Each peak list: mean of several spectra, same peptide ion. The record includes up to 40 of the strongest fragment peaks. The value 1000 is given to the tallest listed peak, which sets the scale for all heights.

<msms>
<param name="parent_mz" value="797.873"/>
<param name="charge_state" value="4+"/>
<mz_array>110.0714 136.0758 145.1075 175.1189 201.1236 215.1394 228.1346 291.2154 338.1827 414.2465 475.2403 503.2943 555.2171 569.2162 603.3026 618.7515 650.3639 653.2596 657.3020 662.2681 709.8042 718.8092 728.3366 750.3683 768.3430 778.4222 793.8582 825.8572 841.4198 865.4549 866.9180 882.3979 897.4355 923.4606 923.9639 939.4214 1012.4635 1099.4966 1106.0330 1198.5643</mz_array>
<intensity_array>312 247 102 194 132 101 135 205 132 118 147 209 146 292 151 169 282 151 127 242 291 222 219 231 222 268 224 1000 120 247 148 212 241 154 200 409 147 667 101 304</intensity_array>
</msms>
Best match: (+144.10)-M(+15.99)QSMDC(+57.02)SHVSLVDLNIVSDFFQHYR [55%] or (+144.10)-MQSM(+15.99)DC(+57.02)SHVSLVDLNIVSDFFQHYR [40%]
Protein match: Proliferating cell nuclear antigen 2 (PCNA2, Q7KQJ9); Protein's organism: Plasmodium falciparum
Fragment annotation for the leading candidate:
* 110.0714 = immonium H
* 136.0758 = immonium Y
* 145.1075 = tag ion
* 175.1189 = y1
* 201.1236 = internal-SL
* 228.1346 = internal-LN
* 338.1827 = y2
* 475.2403 = y3
* 569.2162 = b8++
* 603.3026 = y4
* 618.7515 = b9++
* 653.2596 = b10-H2O++
* 662.2681 = b10++
* 709.8042 = b11-H2O++
* 718.8092 = b11++
* 750.3683 = y5
* 768.3430 = b12++
* 825.8572 = b13++
* 882.3979 = b14++
* 897.4355 = y6
* 939.4214 = b15++
* 1012.4635 = y7
* 1099.4966 = y8
* 1198.5643 = y9

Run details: Sample source (organism): Plasmodium falciparum. Ions fragmented via HCD.